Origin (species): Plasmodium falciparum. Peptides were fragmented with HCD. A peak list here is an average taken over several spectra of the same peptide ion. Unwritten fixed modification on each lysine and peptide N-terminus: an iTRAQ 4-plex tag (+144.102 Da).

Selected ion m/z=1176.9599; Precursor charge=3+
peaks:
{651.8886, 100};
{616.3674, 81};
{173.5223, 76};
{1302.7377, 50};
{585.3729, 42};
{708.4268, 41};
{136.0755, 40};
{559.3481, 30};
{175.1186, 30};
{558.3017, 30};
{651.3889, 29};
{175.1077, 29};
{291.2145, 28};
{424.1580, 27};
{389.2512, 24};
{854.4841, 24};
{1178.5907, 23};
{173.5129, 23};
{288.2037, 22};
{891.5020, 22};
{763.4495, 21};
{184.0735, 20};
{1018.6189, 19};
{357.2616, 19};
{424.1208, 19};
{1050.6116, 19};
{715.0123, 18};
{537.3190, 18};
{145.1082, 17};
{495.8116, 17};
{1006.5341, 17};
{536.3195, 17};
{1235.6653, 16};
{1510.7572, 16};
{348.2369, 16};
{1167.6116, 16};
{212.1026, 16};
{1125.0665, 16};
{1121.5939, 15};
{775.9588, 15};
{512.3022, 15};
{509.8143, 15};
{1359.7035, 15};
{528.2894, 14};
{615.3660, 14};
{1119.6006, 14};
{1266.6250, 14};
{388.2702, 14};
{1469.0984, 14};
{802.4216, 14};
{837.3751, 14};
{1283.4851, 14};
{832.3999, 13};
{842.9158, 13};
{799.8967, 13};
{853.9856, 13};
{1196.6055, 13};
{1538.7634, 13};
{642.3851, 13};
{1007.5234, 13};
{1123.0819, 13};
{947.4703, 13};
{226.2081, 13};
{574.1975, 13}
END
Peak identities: immonium Y 136.08; intact tag 145.11; y1 175.12; y2 288.20; y3 389.25; b6(2+) 509.81; y4 536.32; b7(2+) 559.35; b8(2+) 616.37; b9(2+) 651.89; b10(2+) 708.43; y6 763.45; b12(2+) 854.48; y7 891.50; y8 1006.53; y8 isotope 1007.52; b6 1018.62
Match: DKPILYVNALYELQAM(+15.99)NELDQNLFTLR
Estimated probability: 0.99
Formula: C154[13C]6H254N38[15N]2O47S | Monoisotopic mass: 3527.8578 Da | Explained intensity: 37% | Protein match: Aminopeptidase P (APP, A0A144A2H0) | Residues: 189-215 | Taxon: Plasmodium falciparum | Order not fixed by the main ion series: D1-Y6, Y11-E12, L13-L19, N22-L23